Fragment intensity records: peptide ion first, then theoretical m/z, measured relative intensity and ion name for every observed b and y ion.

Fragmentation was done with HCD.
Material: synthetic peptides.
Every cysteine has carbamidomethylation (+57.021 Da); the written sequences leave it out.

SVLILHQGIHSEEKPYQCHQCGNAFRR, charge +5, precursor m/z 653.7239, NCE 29
175.119/21 "y1"
187.108/100 "b2"
300.192/75 "b3"
413.276/13 "b4"
565.253/26 "y13^3"
573.273/10 "y9^2"
653.288/10 "y10^2"
717.317/11 "y11^2"
722.990/16 "y17^3"
768.676/24 "y18^3"
806.371/10 "y19^3"
825.378/29 "y20^3"
847.375/64 "y13^2"
868.064/18 "y21^3"
913.751/21 "y22^3"
951.445/17 "y23^3"

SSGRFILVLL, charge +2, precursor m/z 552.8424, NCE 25
132.102/14 "y1"
245.186/47 "y2"
381.219/10 "b7^2"
430.753/20 "b8^2"
487.295/4 "b9^2"
648.346/5 "b6"
761.430/37 "b7"
860.499/100 "b8"
973.583/24 "b9"

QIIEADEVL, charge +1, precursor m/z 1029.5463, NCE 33
231.170/6 "y2"
242.150/100 "b2"
355.234/41 "b3"
484.277/21 "b4"
555.314/9 "b5"
670.341/14 "b6"
799.383/18 "b7"

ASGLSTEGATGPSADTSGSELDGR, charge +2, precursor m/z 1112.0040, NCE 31
175.119/8 "y1"
232.140/72 "y2"
329.182/14 "b4"
347.167/41 "y3"
416.214/10 "b5"
460.251/16 "y4"
646.292/14 "y13^2"
646.304/14 "b7"
676.326/12 "y6"
733.348/18 "y7"
820.380/23 "y8"
921.427/47 "y9"
1036.454/24 "y10"
1194.523/11 "y12"
1291.576/67 "y13"
1348.598/100 "y14"
1449.645/62 "y15"
1520.682/15 "y16"
1577.704/45 "y17"

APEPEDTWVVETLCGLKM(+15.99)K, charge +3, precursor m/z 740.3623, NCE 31
147.113/13 "y1"
169.097/42 "b2"
268.167/4 "y4^2"
294.148/12 "y2"
298.140/31 "b3"
376.693/3 "y6^2"
422.243/9 "y3"
433.235/2 "y7^2"
483.759/6 "y8^2"
524.235/2 "b5"
548.280/4 "y9^2"
592.349/11 "y5"
597.815/9 "y10^2"
647.349/8 "y11^2"
740.389/79 "y12^2"
752.379/21 "y6"
790.912/8 "y13^2"
848.426/9 "y14^2"
865.463/11 "y7"
912.947/6 "y15^2"
926.389/12 "b8"
961.474/100 "y16^2"
966.511/20 "y8"
1025.457/16 "b9"
1025.995/13 "y17^2"
1074.521/2 "y18^2"
1095.554/22 "y9"
1124.526/4 "b10"
1194.622/21 "y10"
1293.691/12 "y11"
1354.616/2 "b12"
1479.770/3 "y12"

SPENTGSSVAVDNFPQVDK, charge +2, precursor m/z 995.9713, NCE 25
147.113/11 "y1"
262.140/17 "y2"
428.178/17 "b4"
529.225/18 "b5"
586.320/100 "y5"
847.431/16 "y7"
859.379/15 "b9"
962.458/36 "y8"
1029.485/14 "b11"
1061.526/30 "y9"
1132.563/69 "y10"
1231.632/13 "y11"
1318.664/42 "y12"
1405.623/18 "b14"
1462.717/38 "y14"

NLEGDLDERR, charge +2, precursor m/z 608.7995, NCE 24
175.119/87 "y1"
228.134/48 "b2"
331.220/67 "y2"
344.690/69 "y5^2"
357.177/40 "b3"
430.715/100 "y7^2"
460.263/73 "y3"
529.225/86 "b5"
688.374/77 "y5"
757.336/76 "b7"
860.422/29 "y7"
1042.480/27 "b9"

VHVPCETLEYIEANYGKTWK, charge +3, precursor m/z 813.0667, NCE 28
147.113/7 "y1"
237.135/100 "b2"
333.192/5 "y2"
336.203/89 "b3"
434.240/8 "y3"
533.255/8 "b9^2"
548.775/2 "y9^2"
614.787/2 "b10^2"
619.356/7 "y5"
686.848/3 "y11^2"
722.329/6 "b6"
751.370/3 "y12^2"
782.420/9 "y6"
823.377/3 "b7"
896.462/9 "y7"
936.461/3 "b8"
967.500/15 "y8"
1051.499/61 "y17^2"
1053.004/48 "b18^2"
1065.503/12 "b9"
1096.542/17 "y9"
1101.033/13 "y18^2"
1209.626/8 "y10"
1228.567/9 "b10"
1372.690/6 "y11"
1501.732/2 "y12"

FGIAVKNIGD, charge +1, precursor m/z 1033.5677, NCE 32
318.181/72 "b3"
389.218/100 "b4"
418.193/9 "y4"
488.287/49 "b5"
546.288/97 "y5"
616.382/20 "b6"
645.357/27 "y6"
716.394/14 "y7"
730.425/99 "b7"
843.509/83 "b8"
900.530/15 "b9"

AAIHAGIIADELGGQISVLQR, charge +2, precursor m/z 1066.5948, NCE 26
175.119/36 "y1"
303.178/11 "y2"
393.224/83 "b4"
416.262/35 "y3"
464.262/88 "b5"
521.283/52 "b6"
602.362/31 "y5"
634.367/100 "b7"
715.446/18 "y6"
747.451/67 "b8"
818.488/32 "b9"
900.526/18 "y8"
933.515/30 "b10"
939.016/83 "y18^2"
957.548/57 "y9"
995.558/17 "y19^2"
1062.558/27 "b11"
1070.632/33 "y10"
1175.642/26 "b12"
1199.674/32 "y11"
1232.663/17 "b13"
1314.701/52 "y12"
1385.738/80 "y13"
1498.822/71 "y14"
1530.828/17 "b16"
1611.906/12 "y15"
1668.928/59 "y16"
1716.928/13 "b18"
1739.965/44 "y17"

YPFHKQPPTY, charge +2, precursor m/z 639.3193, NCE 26
182.081/4 "y1"
261.123/14 "b2"
283.129/2 "y2"
380.182/17 "y3"
401.206/1 "b6^2"
408.192/7 "b3"
435.727/10 "y7^2"
449.732/9 "b7^2"
477.234/100 "y4"
498.259/13 "b8^2"
509.261/24 "y8^2"
545.251/12 "b4"
548.782/44 "b9^2"
557.788/74 "y9^2"
605.293/3 "y5"
673.346/9 "b5"
733.388/17 "y6"
801.404/46 "b6"
870.447/22 "y7"
898.457/8 "b7"
1017.515/17 "y8"
1096.557/2 "b9"
1114.568/3 "y9"

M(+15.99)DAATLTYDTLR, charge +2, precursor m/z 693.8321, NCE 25
175.119/5 "y1"
263.070/78 "b2"
288.203/3 "y2"
334.107/89 "b3"
389.251/11 "y3"
405.144/40 "b4"
441.240/1 "y7^2"
491.764/1 "y8^2"
504.278/13 "y4"
506.192/17 "b5"
527.282/1 "y9^2"
562.801/1 "y10^2"
619.276/9 "b6"
667.341/36 "y5"
720.323/5 "b7"
768.389/86 "y6"
881.473/63 "y7"
883.387/1 "b8"
982.520/100 "y8"
998.414/1 "b9"
1053.557/75 "y9"
1099.461/1 "b10"
1124.595/30 "y10"
1239.622/8 "y11"